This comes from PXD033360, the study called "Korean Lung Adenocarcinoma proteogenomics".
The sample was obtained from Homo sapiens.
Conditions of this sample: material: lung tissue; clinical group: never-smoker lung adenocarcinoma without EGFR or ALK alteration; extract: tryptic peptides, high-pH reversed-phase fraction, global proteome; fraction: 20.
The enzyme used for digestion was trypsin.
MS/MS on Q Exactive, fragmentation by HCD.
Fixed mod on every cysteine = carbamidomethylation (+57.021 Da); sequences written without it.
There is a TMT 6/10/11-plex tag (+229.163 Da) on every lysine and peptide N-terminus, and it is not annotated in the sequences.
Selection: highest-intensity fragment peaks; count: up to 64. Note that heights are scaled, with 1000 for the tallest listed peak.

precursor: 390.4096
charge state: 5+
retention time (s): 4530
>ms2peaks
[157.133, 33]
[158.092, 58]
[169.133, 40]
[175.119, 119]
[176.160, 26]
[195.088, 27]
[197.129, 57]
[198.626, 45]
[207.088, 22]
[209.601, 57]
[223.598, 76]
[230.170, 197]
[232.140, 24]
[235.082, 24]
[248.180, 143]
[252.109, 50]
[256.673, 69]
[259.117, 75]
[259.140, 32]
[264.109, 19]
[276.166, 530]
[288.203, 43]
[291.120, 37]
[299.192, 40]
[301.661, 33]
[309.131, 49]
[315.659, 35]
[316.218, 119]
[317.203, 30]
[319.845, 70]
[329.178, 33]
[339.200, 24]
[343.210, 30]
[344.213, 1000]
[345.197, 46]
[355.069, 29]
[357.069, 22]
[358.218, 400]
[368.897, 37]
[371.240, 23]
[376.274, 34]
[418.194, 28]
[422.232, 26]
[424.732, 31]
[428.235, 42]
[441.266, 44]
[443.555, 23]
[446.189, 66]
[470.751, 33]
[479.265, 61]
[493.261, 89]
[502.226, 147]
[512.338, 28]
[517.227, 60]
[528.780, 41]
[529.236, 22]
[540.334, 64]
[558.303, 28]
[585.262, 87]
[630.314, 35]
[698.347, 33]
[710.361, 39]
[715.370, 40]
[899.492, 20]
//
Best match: NPVHNGHALLM[Oxidation]QDTR
Confidence in the match: 0.90
Mods: oxidation on M11; Elemental formula: C79[13C]4H135N26[15N]O25S; Theoretical neutral mass: 1946.9948 Da; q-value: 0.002; Source protein: Bifunctional 3'-phosphoadenosine 5'-phosphosulfate synthase 2 (PAPSS2, O95340); Protein positions: 412-426; Neutral mass: 1947.012 Da
Peak labels: y1-17 = 158.092; PV-28 internal = 169.133; y1 = 175.119; GH internal = 195.088; PV internal = 197.129; cleaved tag = 230.170; HN internal = 252.109; y2-17 = 259.140; y2 = 276.166; HNG internal = 309.131; a1 = 316.218; b7^3+ = 329.178; b4^2+ = 339.200; b1 = 344.213; b6^2+ = 424.732; b2 = 441.266; HNGH internal = 446.189; b7^2+ = 493.261; y4-17 = 502.226; a3 = 512.338; b8^2+ = 528.780; b3 = 540.334; y6-64 = 715.370; y8-64 = 899.492